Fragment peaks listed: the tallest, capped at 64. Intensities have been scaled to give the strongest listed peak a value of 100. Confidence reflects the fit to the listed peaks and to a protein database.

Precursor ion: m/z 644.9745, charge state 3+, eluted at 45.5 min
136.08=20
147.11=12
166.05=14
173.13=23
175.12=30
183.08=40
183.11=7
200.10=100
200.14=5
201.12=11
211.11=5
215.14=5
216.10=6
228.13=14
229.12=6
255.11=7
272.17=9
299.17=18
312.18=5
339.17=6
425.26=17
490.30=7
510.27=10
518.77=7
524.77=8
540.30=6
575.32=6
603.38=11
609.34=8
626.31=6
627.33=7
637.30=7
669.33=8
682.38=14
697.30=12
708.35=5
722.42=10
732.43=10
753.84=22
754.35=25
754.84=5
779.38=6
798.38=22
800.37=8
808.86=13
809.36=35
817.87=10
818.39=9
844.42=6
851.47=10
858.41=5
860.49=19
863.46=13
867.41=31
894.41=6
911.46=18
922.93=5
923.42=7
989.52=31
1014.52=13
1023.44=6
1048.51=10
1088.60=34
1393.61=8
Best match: AQVQLDS(fo)DHLEEDIHR - 85%
Modifications: formylation on S7
Molecular formula: C80H125N25O31
Calculated monoisotopic mass: 1931.8973 Da
Precursor mass error: +2.2 ppm
Matched intensity: 55%
Bond coverage: 12 of 15
Observed mass: 1931.902 Da
Fragment ions: 175.12 [y1], 183.08 [b2-NH3], 200.10 [b2], 200.14 [int(QV-CO)], 201.12 [int(LD-CO)], 228.13 [int(QV)], 229.12 [int(LD)], 299.17 [b3], 312.18 [y2], 425.26 [y3], 524.77 [y8(2+)], 540.30 [y4], 669.33 [y5], 697.30 [y11(2+)], 753.84 [y12(2+)], 754.35 [y12(2+) isotope], 754.84 [b13(2+)], 798.38 [y6], 808.86 [y13-H2O(2+)], 809.36 [y13-NH3(2+)], 817.87 [y13(2+)], 858.41 [y14-H2O(2+)], 867.41 [y14(2+)], 911.46 [y7], 922.93 [y15-NH3(2+)], 1048.51 [y8]

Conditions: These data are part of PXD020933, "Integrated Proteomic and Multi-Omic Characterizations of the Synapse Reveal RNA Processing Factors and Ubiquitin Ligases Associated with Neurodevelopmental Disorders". Organisms in this study: Homo sapiens and Mus musculus. Sample details: strain: hiPSC-derived induced neurons; material: induced neurons; time: 3 weeks; extract: postsynaptic density fraction. enzyme=trypsin. Spectra were acquired by HCD fragmentation; the instrument was Q Exactive.